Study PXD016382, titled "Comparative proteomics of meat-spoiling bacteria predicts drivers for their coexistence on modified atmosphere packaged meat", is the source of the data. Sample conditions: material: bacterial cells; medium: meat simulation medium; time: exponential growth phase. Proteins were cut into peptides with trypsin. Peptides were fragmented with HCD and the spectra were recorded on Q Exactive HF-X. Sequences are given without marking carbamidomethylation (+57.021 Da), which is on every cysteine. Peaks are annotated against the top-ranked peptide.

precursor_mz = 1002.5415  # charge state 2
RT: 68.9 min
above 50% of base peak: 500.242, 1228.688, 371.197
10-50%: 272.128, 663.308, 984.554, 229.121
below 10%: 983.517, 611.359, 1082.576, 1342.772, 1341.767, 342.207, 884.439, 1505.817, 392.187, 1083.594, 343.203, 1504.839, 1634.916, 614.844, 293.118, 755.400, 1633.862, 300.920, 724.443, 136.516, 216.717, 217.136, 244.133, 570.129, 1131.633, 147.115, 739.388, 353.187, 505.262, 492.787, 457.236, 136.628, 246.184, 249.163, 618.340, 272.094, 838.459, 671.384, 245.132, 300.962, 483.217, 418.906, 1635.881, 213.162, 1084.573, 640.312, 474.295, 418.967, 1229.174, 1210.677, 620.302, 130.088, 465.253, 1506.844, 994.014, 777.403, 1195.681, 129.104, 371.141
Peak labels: 147.115 = y1, 246.184 = y2, 474.295 = y4, 611.359 = y5, 724.443 = y6, 984.554 = y8, 492.787 = y8^2+, 1131.633 = y9, 1228.688 = y10, 614.844 = y10^2+, 1341.767 = y11, 671.384 = y11^2+, 1504.839 = y12, 272.128 = b2, 371.197 = b3, 500.242 = b4, 663.308 = b5, 129.104 = y1-H2O, 130.088 = y1-NH3, 1210.677 = y10-H2O, 353.187 = b3-H2O, 244.133 = a2, 343.203 = a3, 994.014 = precursor-NH3^2+, 213.162 = int(IV), 217.136 = int(PF-CO), 229.121 = int(VE), 245.132 = int(PF), 293.118 = int(EY), 342.207 = int(IVE), 392.187 = int(VEY), 465.253 = int(HEVV), 618.340 = int(PFPYL), 640.312 = int(PYLHE), 739.388 = int(PYLHEV), 755.400 = int(PFPYLH), 1342.772 = y11 iso1
Peptide call: [+43.0058]-DIVEYIPFPYLHEVVK (probable, 85%); else other (outside chance, 15%)
Modifications: carbamylation on the N-terminus
Molecular formula: C97H142N20O26
Calculated mass: 2003.0404 Da
Matched intensity: 84%
Bond coverage: 12 of 15
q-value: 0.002
Protein: Small ribosomal subunit protein uS9 (rpsI, A0A2R7ZUI6)
Protein positions: 34-49
Taxon: Carnobacterium divergens